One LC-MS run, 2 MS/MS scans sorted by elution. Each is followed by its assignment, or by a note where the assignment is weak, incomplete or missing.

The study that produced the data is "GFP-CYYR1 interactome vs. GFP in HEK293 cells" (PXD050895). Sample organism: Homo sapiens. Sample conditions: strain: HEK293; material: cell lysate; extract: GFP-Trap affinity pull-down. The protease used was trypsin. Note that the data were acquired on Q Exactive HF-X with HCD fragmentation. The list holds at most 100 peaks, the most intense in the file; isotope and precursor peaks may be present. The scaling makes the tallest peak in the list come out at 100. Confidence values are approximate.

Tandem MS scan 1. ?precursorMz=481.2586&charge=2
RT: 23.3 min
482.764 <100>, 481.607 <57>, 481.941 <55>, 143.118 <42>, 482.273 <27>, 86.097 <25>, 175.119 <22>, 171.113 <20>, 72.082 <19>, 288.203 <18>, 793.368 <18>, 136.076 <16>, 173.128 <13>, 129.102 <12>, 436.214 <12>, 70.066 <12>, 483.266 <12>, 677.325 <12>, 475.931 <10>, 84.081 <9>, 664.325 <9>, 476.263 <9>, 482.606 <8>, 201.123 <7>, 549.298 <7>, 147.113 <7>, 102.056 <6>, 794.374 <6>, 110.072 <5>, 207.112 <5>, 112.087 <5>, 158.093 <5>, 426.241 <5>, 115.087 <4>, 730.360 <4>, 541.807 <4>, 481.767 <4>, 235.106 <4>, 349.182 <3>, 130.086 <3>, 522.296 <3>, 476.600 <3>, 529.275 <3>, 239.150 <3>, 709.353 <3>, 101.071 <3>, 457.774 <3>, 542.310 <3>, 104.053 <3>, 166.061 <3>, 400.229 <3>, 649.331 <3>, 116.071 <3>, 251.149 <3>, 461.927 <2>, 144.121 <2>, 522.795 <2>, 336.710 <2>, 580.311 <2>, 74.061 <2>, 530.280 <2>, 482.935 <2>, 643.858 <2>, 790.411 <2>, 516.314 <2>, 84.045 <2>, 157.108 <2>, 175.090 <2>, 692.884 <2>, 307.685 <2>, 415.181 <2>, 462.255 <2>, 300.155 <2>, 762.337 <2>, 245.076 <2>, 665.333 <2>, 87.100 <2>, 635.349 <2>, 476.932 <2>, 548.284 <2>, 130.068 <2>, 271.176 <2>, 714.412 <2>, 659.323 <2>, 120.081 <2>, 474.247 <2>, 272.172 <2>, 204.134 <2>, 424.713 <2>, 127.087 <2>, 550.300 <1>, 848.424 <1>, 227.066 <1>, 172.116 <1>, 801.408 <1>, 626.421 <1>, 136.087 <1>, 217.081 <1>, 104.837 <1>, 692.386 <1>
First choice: no confident match
Observed mass: 960.503 Da

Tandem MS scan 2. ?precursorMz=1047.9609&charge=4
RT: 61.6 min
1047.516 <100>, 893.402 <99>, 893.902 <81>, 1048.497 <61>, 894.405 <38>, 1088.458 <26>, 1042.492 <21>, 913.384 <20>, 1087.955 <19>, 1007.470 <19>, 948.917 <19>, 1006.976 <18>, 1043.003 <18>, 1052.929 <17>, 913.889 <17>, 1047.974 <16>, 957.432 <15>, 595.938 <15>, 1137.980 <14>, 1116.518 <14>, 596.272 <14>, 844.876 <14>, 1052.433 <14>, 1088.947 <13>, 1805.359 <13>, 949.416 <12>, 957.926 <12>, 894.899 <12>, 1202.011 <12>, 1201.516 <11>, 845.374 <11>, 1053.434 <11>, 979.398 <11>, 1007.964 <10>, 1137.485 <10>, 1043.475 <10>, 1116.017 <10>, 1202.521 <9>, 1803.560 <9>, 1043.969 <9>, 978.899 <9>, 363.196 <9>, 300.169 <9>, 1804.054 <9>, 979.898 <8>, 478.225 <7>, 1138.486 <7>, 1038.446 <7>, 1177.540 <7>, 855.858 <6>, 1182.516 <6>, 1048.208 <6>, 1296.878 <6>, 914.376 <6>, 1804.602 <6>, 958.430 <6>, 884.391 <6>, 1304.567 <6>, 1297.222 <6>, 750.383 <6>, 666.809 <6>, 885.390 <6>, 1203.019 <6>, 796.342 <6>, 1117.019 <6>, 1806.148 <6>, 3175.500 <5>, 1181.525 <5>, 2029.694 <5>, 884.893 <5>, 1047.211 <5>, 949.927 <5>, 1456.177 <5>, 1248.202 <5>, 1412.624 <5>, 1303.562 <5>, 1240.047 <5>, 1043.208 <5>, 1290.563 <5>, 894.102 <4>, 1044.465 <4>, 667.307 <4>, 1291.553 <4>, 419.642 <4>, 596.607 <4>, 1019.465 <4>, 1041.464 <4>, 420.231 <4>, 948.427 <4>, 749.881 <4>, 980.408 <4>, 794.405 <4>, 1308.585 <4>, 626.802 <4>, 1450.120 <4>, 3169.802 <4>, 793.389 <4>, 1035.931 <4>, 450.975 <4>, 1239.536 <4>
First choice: unknown
Observed mass: 4187.814 Da